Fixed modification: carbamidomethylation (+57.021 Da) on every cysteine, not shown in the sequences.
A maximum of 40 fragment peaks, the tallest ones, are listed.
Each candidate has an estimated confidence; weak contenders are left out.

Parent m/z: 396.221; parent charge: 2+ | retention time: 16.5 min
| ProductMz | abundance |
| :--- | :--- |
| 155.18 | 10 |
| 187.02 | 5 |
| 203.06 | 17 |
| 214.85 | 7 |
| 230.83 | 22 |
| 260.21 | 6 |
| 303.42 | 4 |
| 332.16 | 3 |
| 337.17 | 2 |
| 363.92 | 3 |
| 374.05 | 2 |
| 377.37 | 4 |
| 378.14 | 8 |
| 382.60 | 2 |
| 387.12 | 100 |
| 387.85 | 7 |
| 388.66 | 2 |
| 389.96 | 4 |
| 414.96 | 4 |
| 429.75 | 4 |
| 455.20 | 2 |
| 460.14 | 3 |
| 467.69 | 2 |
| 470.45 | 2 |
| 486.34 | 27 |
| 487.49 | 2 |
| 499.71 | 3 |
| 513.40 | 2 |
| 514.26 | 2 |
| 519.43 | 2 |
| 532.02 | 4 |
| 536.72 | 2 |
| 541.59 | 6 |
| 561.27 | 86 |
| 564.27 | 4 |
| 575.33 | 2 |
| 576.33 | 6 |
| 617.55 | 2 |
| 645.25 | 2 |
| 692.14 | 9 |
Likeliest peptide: VMTAELK - 0.95
Calculated mass: 790.4259 Da
Matched intensity: 65%
Protein: Sensory transduction regulator (C8U37_1268, A0A2T5IAC9)
Protein positions: 129-135
Species: Trichococcus patagoniensis
Residues whose order the peaks leave open: A4-E5
Ions assigned: 387.12 -> precursor-H2O++, 561.27 -> y5, 230.83 -> b2 or y4++, 203.06 -> a2, 692.14 -> y6, 260.21 -> y2, 532.02 -> b5, 460.14 -> y4, 332.16 -> b3, 645.25 -> b6

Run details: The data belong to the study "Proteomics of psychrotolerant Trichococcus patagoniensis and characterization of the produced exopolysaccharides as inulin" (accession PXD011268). The sample under study is from Trichococcus patagoniensis. The sample: strain: DSM 18806T; material: cells; treatment: growth at 30 °C; extract: French press lysate, in-gel tryptic digest; fraction: gel slice d. Proteolytic enzyme: trypsin. Instrument: LTQ Orbitrap, CID. Expect fragment mass errors of up to 0.5 m/z.